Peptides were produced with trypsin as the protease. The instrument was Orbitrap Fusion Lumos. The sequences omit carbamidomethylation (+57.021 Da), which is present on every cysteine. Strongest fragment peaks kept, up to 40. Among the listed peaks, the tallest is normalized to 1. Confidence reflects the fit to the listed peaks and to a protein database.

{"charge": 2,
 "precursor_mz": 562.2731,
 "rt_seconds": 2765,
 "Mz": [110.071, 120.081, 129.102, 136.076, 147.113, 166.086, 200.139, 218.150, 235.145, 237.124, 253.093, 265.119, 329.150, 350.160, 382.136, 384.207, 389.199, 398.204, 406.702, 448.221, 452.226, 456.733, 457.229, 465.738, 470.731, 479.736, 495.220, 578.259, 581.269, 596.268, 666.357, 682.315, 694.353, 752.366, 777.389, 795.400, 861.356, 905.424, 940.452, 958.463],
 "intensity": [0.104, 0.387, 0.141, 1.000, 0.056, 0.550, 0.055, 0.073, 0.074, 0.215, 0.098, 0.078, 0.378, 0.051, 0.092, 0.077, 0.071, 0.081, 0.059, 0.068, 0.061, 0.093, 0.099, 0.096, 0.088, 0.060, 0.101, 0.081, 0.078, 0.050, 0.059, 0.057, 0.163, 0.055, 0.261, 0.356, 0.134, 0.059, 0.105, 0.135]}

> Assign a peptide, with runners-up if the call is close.
#1 AKHDELTYF (99%)

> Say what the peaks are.
m/z 166.086: y1
m/z 329.150: y2
m/z 200.139: b2
m/z 452.226: b4
m/z 581.269: b5
m/z 694.353: b6
m/z 795.400: b7
m/z 398.204: b7²⁺
m/z 958.463: b8
m/z 479.736: b8²⁺
m/z 777.389: b7-H2O
m/z 389.199: b7-H2O²⁺
m/z 940.452: b8-H2O
m/z 470.731: b8-H2O²⁺
m/z 666.357: a6
m/z 237.124: internal TY-CO
m/z 253.093: internal HD
m/z 265.119: internal TY
m/z 382.136: internal HDE
m/z 495.220: internal HDEL
m/z 110.071: Imm-H
m/z 120.081: Imm-F
m/z 136.076: Imm-Y

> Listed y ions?
y1 and y2.

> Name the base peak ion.
m/z 136.076, ion Imm-Y, the immonium ion of tyrosine.

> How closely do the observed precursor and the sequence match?
By calculation the m/z is 562.2746, which means an error of -2.6 ppm.